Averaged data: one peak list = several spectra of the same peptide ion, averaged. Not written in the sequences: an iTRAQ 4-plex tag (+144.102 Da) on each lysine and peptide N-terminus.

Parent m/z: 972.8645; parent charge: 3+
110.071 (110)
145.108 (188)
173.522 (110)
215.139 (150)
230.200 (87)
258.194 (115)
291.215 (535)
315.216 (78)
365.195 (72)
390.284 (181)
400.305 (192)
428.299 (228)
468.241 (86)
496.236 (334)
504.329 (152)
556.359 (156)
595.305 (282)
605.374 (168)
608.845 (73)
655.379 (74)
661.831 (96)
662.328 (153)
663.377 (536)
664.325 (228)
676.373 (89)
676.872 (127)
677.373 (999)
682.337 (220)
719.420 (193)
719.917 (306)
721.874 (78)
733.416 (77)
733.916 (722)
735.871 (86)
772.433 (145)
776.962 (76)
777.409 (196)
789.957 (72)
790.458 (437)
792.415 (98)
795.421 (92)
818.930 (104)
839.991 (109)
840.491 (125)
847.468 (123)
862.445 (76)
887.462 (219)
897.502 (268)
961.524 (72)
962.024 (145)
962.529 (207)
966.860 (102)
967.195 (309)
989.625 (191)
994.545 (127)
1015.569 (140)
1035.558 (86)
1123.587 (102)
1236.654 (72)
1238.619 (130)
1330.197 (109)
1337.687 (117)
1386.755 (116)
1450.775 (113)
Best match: LGIQTDDKGHIIVDEFQNTNVK
Estimated probability: 99%
Mods: only the fixed ones
Chemical formula: C120[13C]9H210N33[15N]3O40
Calculated monoisotopic mass: 2915.5718 Da
Order not shown by the fragments: T5-D6, K8-G9
Explained peaks:
110.071 → imm(H)
145.108 → cleaved tag
230.200 → a1+
258.194 → b1+
291.215 → y1+
315.216 → b2+
390.284 → y2+
400.305 → a3+
428.299 → b3+
504.329 → y3+
556.359 → b4+
605.374 → y4+
608.845 → b9++
677.373 → b10++
719.420 → y5+
733.916 → b11++
772.433 → b6+
790.458 → b12++
839.991 → b13++
840.491 → b13++ iso1
887.462 → b7+
897.502 → b14++
962.024 → b15++
962.529 → b15++ iso1
966.860 → precursor-H2O+++
967.195 → precursor-NH3+++
994.545 → y7+
1015.569 → y15++
1035.558 → b16++
1123.587 → y8+
1238.619 → y9+
1330.197 → y21++
1337.687 → y10+
1450.775 → y11+

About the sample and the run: In terms of species, the sample is from Plasmodium falciparum. Method used for fragmentation: HCD.